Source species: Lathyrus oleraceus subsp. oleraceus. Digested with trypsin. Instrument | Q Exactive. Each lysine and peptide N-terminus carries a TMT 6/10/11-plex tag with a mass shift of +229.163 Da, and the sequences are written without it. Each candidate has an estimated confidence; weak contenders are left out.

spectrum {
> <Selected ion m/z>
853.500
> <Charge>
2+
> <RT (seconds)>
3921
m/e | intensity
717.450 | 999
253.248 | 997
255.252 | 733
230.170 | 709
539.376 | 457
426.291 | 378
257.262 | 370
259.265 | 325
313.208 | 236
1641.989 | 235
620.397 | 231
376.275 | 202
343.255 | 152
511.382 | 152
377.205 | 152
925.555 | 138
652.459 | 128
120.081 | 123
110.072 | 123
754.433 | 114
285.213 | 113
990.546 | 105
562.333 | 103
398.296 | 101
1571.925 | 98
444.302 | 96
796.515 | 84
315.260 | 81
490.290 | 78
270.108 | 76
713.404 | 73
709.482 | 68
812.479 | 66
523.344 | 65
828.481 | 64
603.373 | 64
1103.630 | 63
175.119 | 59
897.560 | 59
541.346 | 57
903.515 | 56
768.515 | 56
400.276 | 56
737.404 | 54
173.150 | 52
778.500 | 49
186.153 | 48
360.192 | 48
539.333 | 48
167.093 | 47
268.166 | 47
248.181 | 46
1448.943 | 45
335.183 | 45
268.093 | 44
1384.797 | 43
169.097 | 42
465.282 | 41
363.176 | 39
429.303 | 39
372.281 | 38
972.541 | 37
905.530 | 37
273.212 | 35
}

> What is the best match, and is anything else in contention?
M[+15.9949]LIIGSEPPFK, 0.98

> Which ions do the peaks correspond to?
imm. F at 120.081 | cleaved tag at 230.170 | y1 at 376.275 | b1 at 377.205 | b2-CH4SO at 426.291 | b2 at 490.290 | y2 at 523.344 | b3-CH4SO at 539.376 | b3 at 603.373 | y3 at 620.397 | b4-CH4SO at 652.459 | b5-CH4SO at 709.482 | y4 at 717.450 | b6-CH4SO at 796.515 | y5-H2O at 828.481 | b7-CH4SO at 925.555 | y7-H2O at 972.541 | y7 at 990.546 | y8 at 1103.630